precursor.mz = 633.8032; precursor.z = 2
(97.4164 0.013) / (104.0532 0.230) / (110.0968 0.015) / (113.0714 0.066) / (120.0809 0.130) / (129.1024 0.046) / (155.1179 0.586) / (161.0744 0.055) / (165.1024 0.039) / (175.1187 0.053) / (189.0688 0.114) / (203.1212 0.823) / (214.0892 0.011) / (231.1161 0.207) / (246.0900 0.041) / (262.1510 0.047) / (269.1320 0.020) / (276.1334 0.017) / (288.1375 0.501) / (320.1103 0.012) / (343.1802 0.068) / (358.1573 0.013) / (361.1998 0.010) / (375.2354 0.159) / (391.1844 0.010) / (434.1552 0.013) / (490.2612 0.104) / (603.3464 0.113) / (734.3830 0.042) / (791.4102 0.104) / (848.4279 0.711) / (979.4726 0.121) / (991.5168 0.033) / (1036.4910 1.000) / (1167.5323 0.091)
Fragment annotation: 175.12 y1 +R | 262.15 y2 +S | 375.24 y3 +L | 490.26 y4 +D | 603.35 y5 +L | 734.38 y6 +M | 791.41 y7 +G | 848.43 y8 +G | 979.47 y9 +M | 1036.49 y10 +G | 1167.53 y11 +M | 231.12 b2 +VM | 288.14 b3 +G | 203.12 a2 | 161.07 internal MG-CO | 189.07 internal MG | 246.09 internal GMG | 320.11 internal MGM | 104.05 immonium M
Leading candidate: VMGMGGMLDLSR
Confidence in the match: 0.99
Matched intensity: 81%; Backbone bonds with an ion: 11 of 11; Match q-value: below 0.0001; Neutral mass: 1265.592 Da; Order taken from the database: none

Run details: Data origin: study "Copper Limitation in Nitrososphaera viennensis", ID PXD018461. The sample material stems from Nitrososphaera viennensis EN76. The proteins had been digested by trypsin. Spectra were acquired on Q Exactive Plus. Fragment m/z values are singly charged equivalents where a charge could be assigned, and as recorded otherwise.